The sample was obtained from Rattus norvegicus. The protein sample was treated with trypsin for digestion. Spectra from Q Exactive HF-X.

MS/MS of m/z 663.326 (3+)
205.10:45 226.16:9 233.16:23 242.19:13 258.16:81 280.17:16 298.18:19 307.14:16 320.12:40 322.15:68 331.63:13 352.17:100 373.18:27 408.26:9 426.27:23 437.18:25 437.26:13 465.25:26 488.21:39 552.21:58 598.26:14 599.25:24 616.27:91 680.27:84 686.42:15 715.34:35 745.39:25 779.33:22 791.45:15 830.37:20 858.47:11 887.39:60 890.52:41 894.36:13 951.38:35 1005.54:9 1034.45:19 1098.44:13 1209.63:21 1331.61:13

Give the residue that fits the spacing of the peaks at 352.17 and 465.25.
They sit 113.08 apart, and that matches leucine or isoleucine (L/I) (residue mass 113.08).

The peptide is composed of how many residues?
Residues: 17.

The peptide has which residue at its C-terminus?
It is arginine (R).

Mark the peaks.
ion	m/z
y_2	322.15
y_3	437.18
y_4	552.21
y_5	680.27
y_6	779.33
y_7	894.36
y_8	951.38
y_9	1098.44
b_2	205.10
b_3	352.17
b_4	465.25
b_7	791.45
b_8	890.52
b_11	1209.63
y_3-CH4SO	373.18
y_4-CH4SO	488.21
y_5-CH4SO	616.27
y_5-H2O^2+	331.63
y_6-CH4SO	715.34
y_7-CH4SO	830.37
y_8-CH4SO	887.39
y_9-CH4SO	1034.45
KPTV internal	426.27

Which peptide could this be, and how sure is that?
#1 GFFIKPTVFGN[+0.9840]VQDDM[+15.9949]R - 99%

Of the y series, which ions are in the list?
y2, y3, y4, y5, y6, y7, y8 and y9.

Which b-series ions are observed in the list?
b2, b3, b4, b7, b8 and b11.

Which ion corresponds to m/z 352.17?
What appears at m/z 352.17 is b_3, namely the first 3 residues (GFF), charge 1+.